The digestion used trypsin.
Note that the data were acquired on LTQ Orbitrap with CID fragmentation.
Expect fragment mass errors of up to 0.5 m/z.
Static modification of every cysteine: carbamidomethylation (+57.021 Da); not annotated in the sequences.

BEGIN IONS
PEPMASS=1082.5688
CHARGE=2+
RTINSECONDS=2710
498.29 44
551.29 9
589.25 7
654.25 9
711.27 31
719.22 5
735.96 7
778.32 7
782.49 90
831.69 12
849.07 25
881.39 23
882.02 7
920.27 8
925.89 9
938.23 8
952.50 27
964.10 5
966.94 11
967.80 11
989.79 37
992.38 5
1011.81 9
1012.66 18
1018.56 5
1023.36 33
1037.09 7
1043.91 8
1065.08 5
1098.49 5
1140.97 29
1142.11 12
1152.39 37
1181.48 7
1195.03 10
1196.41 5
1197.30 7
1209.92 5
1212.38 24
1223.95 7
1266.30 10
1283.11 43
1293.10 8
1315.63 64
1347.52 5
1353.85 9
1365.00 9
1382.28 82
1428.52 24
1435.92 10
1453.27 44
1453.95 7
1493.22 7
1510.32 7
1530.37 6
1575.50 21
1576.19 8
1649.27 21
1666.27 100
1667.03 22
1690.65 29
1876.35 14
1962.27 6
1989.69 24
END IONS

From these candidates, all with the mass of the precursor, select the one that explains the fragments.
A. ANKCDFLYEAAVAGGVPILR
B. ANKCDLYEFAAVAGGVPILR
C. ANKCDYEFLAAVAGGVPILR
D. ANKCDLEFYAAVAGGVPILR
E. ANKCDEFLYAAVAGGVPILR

A, which is ANKCDFLYEAAVAGGVPILR.

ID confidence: 99%
Peaks accounted for:
498.29,y_4
654.25,y_6
711.27,y_7
782.49,y_8
881.39,y_9
952.50,y_10
1023.36,y_11
1152.39,y_12
1315.63,y_13
1428.52,y_14
1575.50,y_15
1690.65,y_16
925.89,y_17++
989.79,y_18++
735.96,b_6
849.07,b_7
1212.38,b_10
1283.11,b_11
1382.28,b_12
1453.27,b_13
1510.32,b_14
1989.69,b_19
719.22,b_6-NH3
1266.30,b_11-NH3
1493.22,b_14-NH3